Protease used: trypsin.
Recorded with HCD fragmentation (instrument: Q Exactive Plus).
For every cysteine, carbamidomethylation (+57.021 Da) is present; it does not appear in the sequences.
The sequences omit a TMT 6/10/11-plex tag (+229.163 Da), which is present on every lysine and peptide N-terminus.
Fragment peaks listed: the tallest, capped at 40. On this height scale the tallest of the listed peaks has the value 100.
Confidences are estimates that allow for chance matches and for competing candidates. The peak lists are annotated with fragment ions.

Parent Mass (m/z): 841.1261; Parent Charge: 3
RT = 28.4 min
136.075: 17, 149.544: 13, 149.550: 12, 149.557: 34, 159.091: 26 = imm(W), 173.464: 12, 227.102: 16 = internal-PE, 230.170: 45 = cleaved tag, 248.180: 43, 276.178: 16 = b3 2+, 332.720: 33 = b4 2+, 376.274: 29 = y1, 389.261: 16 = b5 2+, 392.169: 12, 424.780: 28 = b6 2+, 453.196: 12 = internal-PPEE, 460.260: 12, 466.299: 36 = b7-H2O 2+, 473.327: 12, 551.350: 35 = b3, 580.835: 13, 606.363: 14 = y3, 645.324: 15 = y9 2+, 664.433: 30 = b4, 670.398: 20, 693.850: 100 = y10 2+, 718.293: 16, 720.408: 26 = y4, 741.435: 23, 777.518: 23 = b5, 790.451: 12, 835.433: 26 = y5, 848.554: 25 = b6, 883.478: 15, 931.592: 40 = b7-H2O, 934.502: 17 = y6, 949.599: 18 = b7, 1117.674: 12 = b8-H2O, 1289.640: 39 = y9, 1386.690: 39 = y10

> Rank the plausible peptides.
IAHLLATWPPEEVDNTEK (prob. 0.99)

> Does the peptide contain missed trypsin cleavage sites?
No site was missed.

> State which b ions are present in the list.
b3, b4, b5, b6 and b7.

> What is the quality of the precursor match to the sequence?
The calculated m/z equals 841.1283; accordingly, the error equals -2.6 ppm.

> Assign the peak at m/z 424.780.
For m/z 424.780, the assignment is b6 2+: the first 6 residues (IAHLLA), charge 2+.